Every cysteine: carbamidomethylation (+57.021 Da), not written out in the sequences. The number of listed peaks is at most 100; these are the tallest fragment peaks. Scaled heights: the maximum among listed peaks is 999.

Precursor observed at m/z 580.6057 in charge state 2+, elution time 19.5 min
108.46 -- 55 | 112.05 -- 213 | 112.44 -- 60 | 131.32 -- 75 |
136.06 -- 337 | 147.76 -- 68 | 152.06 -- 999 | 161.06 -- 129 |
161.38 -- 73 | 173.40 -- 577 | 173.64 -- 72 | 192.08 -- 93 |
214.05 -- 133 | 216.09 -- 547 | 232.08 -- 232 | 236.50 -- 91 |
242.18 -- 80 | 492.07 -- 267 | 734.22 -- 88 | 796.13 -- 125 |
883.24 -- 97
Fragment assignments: none made
Call: none found
Measured neutral mass: 1159.197 Da

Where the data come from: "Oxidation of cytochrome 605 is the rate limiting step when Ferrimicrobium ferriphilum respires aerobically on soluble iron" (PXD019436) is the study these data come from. Species: Ferrimicrobium acidiphilum DSM 19497. Cleaved with trypsin. The instrument in this experiment was Orbitrap Fusion; ions were fragmented by HCD.